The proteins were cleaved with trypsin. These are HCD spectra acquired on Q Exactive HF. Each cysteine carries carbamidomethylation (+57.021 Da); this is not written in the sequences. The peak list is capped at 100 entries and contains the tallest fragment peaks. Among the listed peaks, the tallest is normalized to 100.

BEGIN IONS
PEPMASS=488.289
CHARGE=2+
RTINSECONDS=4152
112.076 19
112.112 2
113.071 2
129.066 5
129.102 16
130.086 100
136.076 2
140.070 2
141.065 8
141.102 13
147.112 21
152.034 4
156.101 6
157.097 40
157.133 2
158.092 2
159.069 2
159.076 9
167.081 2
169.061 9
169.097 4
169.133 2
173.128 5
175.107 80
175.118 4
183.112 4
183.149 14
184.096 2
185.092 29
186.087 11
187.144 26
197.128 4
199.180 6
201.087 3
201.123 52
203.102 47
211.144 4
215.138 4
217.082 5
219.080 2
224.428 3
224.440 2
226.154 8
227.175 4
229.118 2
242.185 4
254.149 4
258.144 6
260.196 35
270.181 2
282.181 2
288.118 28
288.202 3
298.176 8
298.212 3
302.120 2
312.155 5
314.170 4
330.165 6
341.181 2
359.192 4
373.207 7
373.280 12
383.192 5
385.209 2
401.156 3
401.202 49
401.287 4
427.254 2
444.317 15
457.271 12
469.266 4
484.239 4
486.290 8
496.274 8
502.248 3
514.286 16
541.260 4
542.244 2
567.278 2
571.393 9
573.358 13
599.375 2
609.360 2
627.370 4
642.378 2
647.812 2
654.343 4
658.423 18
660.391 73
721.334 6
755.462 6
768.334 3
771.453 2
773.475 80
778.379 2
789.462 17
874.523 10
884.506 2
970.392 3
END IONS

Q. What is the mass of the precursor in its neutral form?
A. That works out to 974.563 Da: (m/z − 1.00728) × 2.

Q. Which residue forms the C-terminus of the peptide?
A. Lysine, written K.

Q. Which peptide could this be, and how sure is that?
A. TTLSEAILK 99%

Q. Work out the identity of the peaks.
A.
- 129.10: y1-H2O
- 130.09: y1-NH3
- 147.11: y1
- 173.13: internal-LS-CO
- 175.11: a2
- 183.11: internal-LS-H2O
- 185.09: b2-H2O
- 187.14: internal-TL-CO
- 197.13: internal-TL-H2O
- 199.18: internal-IL-CO
- 201.09: internal-EA
- 201.12: internal-LS
- 203.10: b2
- 215.14: internal-TL
- 217.08: internal-SE
- 227.18: internal-IL
- 242.19: y2-H2O
- 260.20: y2
- 288.12: internal-SEA
- 298.18: b3-H2O
- 298.21: internal-AIL
- 312.16: internal-LSE-H2O
- 314.17: internal-EAI
- 330.17: internal-LSE
- 373.28: y3
- 385.21: b4-H2O
- 401.20: internal-LSEA
- 427.25: internal-EAIL
- 444.32: y4
- 573.36: y5
- 642.38: y6-H2O
- 660.39: y6
- 755.46: y7-H2O
- 773.48: y7
- 874.52: y8